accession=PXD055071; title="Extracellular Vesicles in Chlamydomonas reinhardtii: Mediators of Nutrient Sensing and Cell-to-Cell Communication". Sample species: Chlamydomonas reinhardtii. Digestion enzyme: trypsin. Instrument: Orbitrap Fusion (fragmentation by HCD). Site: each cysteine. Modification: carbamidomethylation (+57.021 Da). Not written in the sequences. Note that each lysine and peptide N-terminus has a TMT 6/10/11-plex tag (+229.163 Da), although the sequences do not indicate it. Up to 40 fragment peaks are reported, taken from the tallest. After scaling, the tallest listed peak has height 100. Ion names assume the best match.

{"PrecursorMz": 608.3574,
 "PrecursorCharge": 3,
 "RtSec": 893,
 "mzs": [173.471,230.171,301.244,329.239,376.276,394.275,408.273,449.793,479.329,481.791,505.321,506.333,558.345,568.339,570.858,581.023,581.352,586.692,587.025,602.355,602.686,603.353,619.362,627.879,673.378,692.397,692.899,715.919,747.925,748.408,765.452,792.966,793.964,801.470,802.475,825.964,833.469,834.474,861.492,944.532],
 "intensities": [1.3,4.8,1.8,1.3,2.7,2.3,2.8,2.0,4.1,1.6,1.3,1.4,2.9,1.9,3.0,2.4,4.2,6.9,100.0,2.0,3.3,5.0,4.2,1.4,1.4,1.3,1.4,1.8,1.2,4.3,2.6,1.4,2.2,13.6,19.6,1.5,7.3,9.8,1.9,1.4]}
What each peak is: p-CH4SO+++ (587.025) | intact tag (230.171) | y4 (748.408) | y3 (619.362) | p-NH3+++ (602.686) | b3++ (408.273) | y1 (376.276) | p-H2O+++ (602.355) | y5 (861.492) | y8-CH4SO++ (715.919) | a1 (301.244) | b4++ (481.791) | y6-CH4SO (944.532) | y2 (505.321) | b1 (329.239) | y8++ (747.925)
Call: VKEM(+15.99)IENEK (prob. 90%)
PTMs: oxidation on M4 | Molecular formula: C71[13C]12H142N15[15N]3O24S | Calculated mass: 1822.0479 Da | Precursor mass error: +1.4 ppm | Share of listed intensity explained: 57% | Cleavages seen: 7 of 8 | Observed mass: 1822.050 Da | Stretches of unproven order: K2-E3